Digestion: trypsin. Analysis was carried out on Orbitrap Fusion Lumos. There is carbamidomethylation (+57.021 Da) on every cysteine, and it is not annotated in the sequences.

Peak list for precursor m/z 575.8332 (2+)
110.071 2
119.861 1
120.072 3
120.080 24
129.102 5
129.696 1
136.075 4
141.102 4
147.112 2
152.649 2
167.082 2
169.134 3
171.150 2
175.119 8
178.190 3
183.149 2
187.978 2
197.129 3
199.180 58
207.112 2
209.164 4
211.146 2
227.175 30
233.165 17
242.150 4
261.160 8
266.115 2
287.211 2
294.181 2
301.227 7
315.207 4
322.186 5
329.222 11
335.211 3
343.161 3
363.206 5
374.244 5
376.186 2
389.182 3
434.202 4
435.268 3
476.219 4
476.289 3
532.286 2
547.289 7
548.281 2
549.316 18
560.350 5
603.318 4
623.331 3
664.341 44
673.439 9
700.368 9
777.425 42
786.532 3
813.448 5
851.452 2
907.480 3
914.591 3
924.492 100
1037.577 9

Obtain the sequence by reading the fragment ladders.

The precursor appears at m/z 575.8332 with charge 2+; its neutral mass is 1149.652 Da.

y ions read from the C-terminal end; the starting point is water plus a proton (19.018):
y1 175.119: +156.101 = R
y2 322.186: +147.067 = F
y3 435.268: +113.082 = L/I
y4 549.316: +114.048 = N
y5 664.341: +115.025 = D
y6 777.425: +113.084 = L/I
y7 924.492: +147.067 = F
y8 1037.577: +113.085 = L/I
Gap between the last y ion and the whole peptide (MH+): 113.08 = L/I

b ladder, read from the N-terminal end, beginning with a proton (1.007):
b2 227.175: +226.168 = possibly L/I + L/I
b3 374.244: +147.069 = F

We match the spectrum to LLFIDNIFR, calculated mass 1149.655 Da. The steps do not tell L from I, so the letters chosen there are not shown by the ladders.

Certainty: secure, 99%
Interpreted peaks:
- 175.119: y1 +R
- 322.186: y2 +F
- 435.268: y3 +I
- 549.316: y4 +N
- 664.341: y5 +D
- 777.425: y6 +I
- 924.492: y7 +F
- 1037.577: y8 +L
- 227.175: b2 +LL
- 374.244: b3 +F
- 532.286: y4-17
- 209.164: b2-18
- 199.180: a2
- 233.165: int(LF-28)
- 261.160: int(LF)
- 343.161: int(IDN)
- 376.186: int(FID)
- 120.080: immonium F